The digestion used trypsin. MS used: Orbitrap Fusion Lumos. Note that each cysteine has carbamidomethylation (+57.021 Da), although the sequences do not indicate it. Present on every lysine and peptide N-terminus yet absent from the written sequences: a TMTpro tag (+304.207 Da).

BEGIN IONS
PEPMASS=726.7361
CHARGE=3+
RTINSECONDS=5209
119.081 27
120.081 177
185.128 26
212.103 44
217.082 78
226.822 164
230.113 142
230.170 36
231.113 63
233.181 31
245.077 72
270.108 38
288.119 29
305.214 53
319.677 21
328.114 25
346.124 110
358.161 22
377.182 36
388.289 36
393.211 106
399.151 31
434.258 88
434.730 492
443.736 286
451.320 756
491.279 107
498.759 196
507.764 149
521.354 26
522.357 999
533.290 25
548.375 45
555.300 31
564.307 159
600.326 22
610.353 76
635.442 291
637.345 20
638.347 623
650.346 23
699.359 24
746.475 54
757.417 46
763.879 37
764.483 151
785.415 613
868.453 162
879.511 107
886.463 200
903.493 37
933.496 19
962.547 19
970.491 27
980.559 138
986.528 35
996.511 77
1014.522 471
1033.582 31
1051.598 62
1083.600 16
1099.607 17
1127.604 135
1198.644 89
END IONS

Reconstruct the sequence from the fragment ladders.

For the precursor at m/z 726.7361 in charge state 3+, the neutral mass is 2177.186 Da.

y-ion series, C-terminus onward, starting at 19.018 (water plus a proton):
y1 451.320: +432.302 = K(+304.21)
y2 522.357: +71.037 = A
y3 635.442: +113.085 = L/I
y4 764.483: +129.041 = E
y5 879.511: +115.028 = D
y6 980.559: +101.048 = T
y7 1051.598: +71.039 = A
What is left from the last y ion to MH+: 1126.60 = a gap that this step does not resolve

b fragments, read from the N-terminus, starting with one proton (1.007):
b1 434.258: +433.251 = E with the terminal +304.21
b2 491.279: +57.021 = G
b3 638.347: +147.068 = F
b4 785.415: +147.068 = F
b5 886.463: +101.048 = T
b6 1014.522: +128.059 = Q
b7 1127.604: +113.082 = L/I
b8 1198.644: +71.040 = A

Answer: the peptide is EGFFTQLATDELAK, with calculated mass 2177.187 Da. The steps do not tell L from I, so the letters chosen there are not shown by the ladders.

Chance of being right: 0.99
Fragment matches:
522.36: y2
451.32: y1
638.35: b3
785.42: b4
1014.52: b6
635.44: y3
886.46: b5
120.08: immonium F
868.45: b5-H2O
764.48: y4
230.11: TQ internal
980.56: y6
1127.60: b7
346.12: TDE internal
491.28: b2
879.51: y5
1198.64: b8
434.26: b1
217.08: TD internal
996.51: b6-H2O
610.35: a3
245.08: DE internal
1051.60: y7
746.48: y4-H2O
305.21: whole tag
757.42: a4
212.10: TQ-H2O internal
270.11: ATD-H2O internal
377.18: FTQ internal
986.53: a6
1033.58: y7-H2O
288.12: ATD internal
185.13: LA internal
328.11: TDE-H2O internal
358.16: DEL internal
962.55: y6-H2O
1099.61: a7